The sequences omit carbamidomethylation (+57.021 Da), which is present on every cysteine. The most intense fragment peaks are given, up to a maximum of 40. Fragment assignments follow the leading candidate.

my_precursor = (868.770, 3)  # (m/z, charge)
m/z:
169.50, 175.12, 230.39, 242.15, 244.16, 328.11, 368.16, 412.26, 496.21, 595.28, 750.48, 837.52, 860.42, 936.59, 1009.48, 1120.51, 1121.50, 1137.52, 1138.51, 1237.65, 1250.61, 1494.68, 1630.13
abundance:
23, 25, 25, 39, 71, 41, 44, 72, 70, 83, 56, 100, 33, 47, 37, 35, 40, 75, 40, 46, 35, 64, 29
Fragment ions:
y2 +PK 244.16
y4 +PA 412.26
y7 +PLK 750.48
y8 +S 837.52
y9 +V 936.59
b3 +TEH 368.16
b4 +Q 496.21
b5 +V 595.28
internal PDD 328.11
Assignment: TEHQVPSSVSSPDDAMVSPLKPAPK
Conf.: 90%
Modifications: none; Chemical formula: C112H182N30O39S; From protein: Cordon-bleu protein-like 1 (COBLL1, Q53SF7); Location: 804-828; Precursor neutral mass: 2603.288 Da; Residues the ladder does not order: T1-H3, P6-M16, P19-K21, P22-A23, P24-K25

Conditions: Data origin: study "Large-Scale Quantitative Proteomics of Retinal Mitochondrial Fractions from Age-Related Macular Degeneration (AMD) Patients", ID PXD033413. The sample derives from Homo sapiens. Protein cleavage by trypsin. Acquired on Orbitrap Fusion Lumos.